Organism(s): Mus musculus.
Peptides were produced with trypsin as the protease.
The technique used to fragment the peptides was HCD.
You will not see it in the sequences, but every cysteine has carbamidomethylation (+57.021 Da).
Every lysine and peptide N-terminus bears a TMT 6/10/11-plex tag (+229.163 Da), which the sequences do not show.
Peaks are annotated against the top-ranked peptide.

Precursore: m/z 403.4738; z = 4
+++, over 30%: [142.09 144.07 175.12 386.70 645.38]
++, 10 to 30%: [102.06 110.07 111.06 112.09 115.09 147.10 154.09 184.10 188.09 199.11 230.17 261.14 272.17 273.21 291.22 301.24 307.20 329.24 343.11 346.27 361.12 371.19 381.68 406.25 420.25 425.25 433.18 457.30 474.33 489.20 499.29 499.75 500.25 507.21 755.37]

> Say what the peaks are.
y1 at 175.12 | y2 at 272.17 | y6 2+ at 386.70 | y8 2+ at 499.75 | b1 at 329.24 | b2 at 457.30 | b3 2+ at 307.20 | b5 2+ at 420.25 | y6-NH3 at 755.37 | a1 at 301.24 | immonium E at 102.06 | immonium R-NH3 at 112.09 | intact tag at 230.17 | y8 2+ 13C at 500.25

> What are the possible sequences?
1. VQRPEPSCRPR (high)

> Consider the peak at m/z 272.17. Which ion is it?
At m/z 272.17 the ion is y2, which denotes the last 2 residues (PR), charge 1+.